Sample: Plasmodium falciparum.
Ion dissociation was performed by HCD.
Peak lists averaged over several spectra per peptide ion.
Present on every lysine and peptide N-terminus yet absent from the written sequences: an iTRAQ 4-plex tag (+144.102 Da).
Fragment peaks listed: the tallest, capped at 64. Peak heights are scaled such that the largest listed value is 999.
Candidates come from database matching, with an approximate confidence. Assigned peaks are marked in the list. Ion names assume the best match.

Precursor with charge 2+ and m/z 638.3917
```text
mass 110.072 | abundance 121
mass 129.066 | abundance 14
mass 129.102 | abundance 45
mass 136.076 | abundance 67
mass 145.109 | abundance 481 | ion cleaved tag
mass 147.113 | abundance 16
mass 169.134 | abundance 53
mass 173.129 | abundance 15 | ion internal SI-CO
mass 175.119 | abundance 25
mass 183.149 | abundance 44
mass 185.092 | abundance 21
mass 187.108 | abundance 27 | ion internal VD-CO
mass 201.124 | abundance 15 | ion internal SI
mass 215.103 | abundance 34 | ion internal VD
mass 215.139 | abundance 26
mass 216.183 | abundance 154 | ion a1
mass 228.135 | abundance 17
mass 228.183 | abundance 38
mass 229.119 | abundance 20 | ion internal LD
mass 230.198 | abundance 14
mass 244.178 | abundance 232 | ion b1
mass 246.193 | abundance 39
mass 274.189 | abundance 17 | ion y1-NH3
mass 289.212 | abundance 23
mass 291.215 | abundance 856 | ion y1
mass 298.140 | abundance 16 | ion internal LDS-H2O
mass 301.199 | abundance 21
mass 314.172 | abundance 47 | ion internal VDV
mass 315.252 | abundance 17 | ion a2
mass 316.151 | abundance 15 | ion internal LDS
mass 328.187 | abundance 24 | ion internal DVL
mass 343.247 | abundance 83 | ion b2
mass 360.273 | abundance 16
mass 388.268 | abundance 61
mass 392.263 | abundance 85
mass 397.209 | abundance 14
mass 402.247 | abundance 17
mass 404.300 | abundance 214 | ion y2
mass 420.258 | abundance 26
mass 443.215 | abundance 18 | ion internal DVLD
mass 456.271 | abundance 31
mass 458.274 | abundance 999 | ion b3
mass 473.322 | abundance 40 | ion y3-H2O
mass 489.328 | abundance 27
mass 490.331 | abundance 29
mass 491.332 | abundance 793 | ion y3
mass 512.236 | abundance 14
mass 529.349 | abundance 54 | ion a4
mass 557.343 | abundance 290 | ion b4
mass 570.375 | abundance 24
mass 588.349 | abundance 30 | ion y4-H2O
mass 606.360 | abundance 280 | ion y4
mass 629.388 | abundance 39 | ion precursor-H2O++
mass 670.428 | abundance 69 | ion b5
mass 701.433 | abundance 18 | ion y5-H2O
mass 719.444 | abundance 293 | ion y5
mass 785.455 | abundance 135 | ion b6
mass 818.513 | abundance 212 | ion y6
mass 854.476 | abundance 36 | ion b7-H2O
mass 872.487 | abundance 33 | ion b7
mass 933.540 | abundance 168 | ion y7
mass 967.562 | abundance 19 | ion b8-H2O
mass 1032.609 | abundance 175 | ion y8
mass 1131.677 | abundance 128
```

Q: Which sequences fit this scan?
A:
1) VVDVLDSIK 99%

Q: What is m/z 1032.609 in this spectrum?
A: The annotation at m/z 1032.609 is y8, which stands for the last 8 residues (VDVLDSIK), charge 1+.

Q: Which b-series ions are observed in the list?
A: b1, b2, b3, b4, b5, b6 and b7.

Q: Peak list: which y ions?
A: y1, y2, y3, y4, y5, y6, y7 and y8.